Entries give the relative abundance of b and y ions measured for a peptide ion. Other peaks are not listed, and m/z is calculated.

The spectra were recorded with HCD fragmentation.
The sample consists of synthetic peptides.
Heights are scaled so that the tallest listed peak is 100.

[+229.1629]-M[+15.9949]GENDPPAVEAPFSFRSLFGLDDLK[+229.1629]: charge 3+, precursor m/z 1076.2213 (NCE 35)
376.276	14	y1
377.206	3	b1
489.360	37	y2
563.270	2	b3
604.387	18	y3
677.313	2	b4
719.414	4	y4
770.440	1	y11^2
792.340	34	b5
832.498	2	y5
889.519	7	y6
936.017	6	y14^2
971.535	21	y15^2
1036.057	3	y16^2
1036.588	9	y7
1057.482	1	b8
1085.591	2	y17^2
1121.109	3	y18^2
1149.672	3	y8
1169.636	9	y19^2
1218.162	100	y20^2
1236.704	5	y9
1285.593	2	b10
1356.630	1	b11
1369.652	1	b23^2
1425.729	1	y24^2
1426.194	2	b24^2
1453.683	1	b12
1871.026	1	y14

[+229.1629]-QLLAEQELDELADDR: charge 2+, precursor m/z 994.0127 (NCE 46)
175.119	71	y1
290.146	70	y2
358.229	100	b1
405.173	5	y3
471.313	47	b2
476.210	3	y4
584.397	29	b3
589.294	7	y5
655.434	17	b4
718.337	12	y6
784.477	11	b5
833.364	1	y7
912.535	4	b6
946.448	2	y8
1041.578	2	b7

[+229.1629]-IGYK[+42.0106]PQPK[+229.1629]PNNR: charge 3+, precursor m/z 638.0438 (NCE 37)
175.119	69	y1
289.162	7	y2
343.254	50	b1
367.226	15	b4^2
400.276	25	b2
403.205	3	y3
477.788	49	y6^2
500.258	64	y4
563.339	47	b3
590.343	61	y8^2
675.396	19	y9^2
706.937	40	b8^2
733.445	100	b4
756.928	5	y10^2
785.439	56	y11^2
812.485	5	b10^2
857.515	8	y5
869.506	28	b11^2
954.568	60	y6
958.556	14	b6
1179.680	41	y8

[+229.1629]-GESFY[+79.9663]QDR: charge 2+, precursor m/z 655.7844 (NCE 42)
175.119	100	y1
287.192	15	b1
290.146	10	y2
416.234	27	b2
418.204	4	y3
503.266	35	b3
650.335	50	b4
661.234	5	y4
808.303	4	y5
893.364	13	b5
895.335	13	y6
1021.423	3	b6
1024.377	2	y7
1136.450	16	b7

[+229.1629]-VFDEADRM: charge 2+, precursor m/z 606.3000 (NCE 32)
150.058	5	y1
306.159	65	y2
329.239	28	b1
421.186	2	y3
476.307	13	b2
492.223	24	y4
531.775	37	b7^2
591.334	100	b3
621.266	80	y5
720.377	50	b4
736.293	12	y6
791.414	25	b5
883.361	46	y7
906.441	79	b6

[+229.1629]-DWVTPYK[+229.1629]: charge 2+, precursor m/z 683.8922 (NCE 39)
345.197	100	b1
376.276	42	y1
531.276	46	b2
539.339	8	y2
630.345	31	b3
636.392	62	y3
731.393	22	b4
737.440	24	y4
836.508	6	y5
991.509	2	b6
1022.587	5	y6

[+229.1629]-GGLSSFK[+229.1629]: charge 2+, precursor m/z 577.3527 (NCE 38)
287.192	32	b1
344.213	48	b2
376.276	100	y1
457.297	61	b3
523.344	47	y2
544.329	49	b4
610.376	48	y3
631.361	46	b5
697.408	64	y4
778.430	32	b6
810.492	9	y5
867.514	11	y6